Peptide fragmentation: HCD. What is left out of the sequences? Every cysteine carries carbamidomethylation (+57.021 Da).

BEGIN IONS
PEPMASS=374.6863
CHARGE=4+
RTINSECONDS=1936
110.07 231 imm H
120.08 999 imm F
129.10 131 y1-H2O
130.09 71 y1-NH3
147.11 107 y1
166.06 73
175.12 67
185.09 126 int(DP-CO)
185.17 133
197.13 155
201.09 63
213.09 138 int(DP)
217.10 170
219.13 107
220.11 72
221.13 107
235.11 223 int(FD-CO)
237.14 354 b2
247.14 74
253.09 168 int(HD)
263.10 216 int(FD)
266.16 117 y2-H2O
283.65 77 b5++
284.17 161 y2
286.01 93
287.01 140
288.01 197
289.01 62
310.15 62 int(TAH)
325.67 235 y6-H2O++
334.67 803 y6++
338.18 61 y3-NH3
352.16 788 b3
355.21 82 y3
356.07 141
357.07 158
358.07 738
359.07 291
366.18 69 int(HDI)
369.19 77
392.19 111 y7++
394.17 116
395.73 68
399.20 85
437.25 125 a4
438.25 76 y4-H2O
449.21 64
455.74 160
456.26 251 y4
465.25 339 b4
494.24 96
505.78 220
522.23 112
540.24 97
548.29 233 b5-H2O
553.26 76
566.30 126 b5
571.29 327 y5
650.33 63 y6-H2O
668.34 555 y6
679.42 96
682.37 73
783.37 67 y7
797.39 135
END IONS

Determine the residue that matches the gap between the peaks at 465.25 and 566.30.
A gap of 101.05 fits threonine (T), residue mass 101.05.

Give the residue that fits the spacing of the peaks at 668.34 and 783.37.
The residue mass of aspartate (D) is 115.03, which matches the gap of 115.03.

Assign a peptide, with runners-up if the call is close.
1. VHDITFDPDTAHK, 99%

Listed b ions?
b2, b3, b4 and b5.